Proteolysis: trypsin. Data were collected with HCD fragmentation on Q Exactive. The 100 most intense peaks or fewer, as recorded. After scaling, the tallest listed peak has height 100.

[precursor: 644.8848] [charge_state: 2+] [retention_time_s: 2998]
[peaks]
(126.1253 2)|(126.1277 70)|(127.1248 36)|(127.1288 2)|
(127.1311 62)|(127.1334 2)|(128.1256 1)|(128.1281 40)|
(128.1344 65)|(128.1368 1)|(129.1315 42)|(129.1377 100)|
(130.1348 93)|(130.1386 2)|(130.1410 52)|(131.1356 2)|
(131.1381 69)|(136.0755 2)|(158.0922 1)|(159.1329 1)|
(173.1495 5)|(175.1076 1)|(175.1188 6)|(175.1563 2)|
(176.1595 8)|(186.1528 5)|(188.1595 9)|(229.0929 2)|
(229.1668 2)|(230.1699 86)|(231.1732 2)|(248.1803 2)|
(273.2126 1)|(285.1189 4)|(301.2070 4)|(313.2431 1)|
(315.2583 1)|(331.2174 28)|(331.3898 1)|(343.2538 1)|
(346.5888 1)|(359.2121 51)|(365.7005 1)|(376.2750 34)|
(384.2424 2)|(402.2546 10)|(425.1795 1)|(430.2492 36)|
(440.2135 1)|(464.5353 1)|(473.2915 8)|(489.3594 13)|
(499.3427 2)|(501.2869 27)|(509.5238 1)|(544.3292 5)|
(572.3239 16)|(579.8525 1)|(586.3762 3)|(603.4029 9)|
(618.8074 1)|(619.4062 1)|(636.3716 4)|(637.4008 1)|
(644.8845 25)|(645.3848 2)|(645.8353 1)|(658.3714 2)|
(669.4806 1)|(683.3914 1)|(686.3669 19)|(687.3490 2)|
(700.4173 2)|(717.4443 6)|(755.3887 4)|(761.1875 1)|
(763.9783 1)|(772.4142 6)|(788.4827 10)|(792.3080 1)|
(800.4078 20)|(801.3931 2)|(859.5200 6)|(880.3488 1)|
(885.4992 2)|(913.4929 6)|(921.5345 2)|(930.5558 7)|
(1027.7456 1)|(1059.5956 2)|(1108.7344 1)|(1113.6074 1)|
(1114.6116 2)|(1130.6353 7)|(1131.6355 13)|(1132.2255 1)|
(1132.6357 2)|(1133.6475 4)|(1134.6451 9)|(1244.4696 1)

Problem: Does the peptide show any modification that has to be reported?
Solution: Yes. Mods: a TMT 6/10/11-plex tag on the N-terminus and a TMT 6/10/11-plex tag on K8.

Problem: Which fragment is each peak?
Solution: {"376.2750": "y_1 +K[TMT6plex]", "489.3594": "y_2 +L", "603.4029": "y_3 +N", "717.4443": "y_4 +N", "788.4827": "y_5 +A", "859.5200": "y_6 +A", "930.5558": "y_7 +A", "359.2121": "b_1 +[TMT6plex]-E", "430.2492": "b_2 +A", "501.2869": "b_3 +A", "572.3239": "b_4 +A", "686.3669": "b_5 +N", "800.4078": "b_6 +N", "913.4929": "b_7 +L", "586.3762": "y_3-17", "700.4173": "y_4-17", "331.2174": "a_1", "402.2546": "a_2", "473.2915": "a_3", "544.3292": "a_4", "658.3714": "a_5", "772.4142": "a_6", "885.4992": "a_7", "636.3716": "p-17(2+)", "644.8845": "p(2+)", "229.0929": "internal NN", "230.1699": "tag ion", "126.1253": "reporter ion", "126.1277": "reporter ion", "127.1248": "reporter ion", "127.1288": "reporter ion", "127.1311": "reporter ion", "127.1334": "reporter ion", "128.1256": "reporter ion", "128.1281": "reporter ion", "128.1344": "reporter ion", "128.1368": "reporter ion", "129.1315": "reporter ion", "129.1377": "reporter ion", "130.1348": "reporter ion", "130.1386": "reporter ion", "130.1410": "reporter ion", "131.1356": "reporter ion", "131.1381": "reporter ion", "231.1732": "tag ion iso1", "645.3848": "p(2+) iso1"}

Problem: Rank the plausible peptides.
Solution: [TMT6plex]-EAAANNLK[TMT6plex] [0.99]

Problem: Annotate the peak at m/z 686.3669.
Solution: m/z 686.3669 is b_5: the first 5 residues (EAAAN), charge 1+.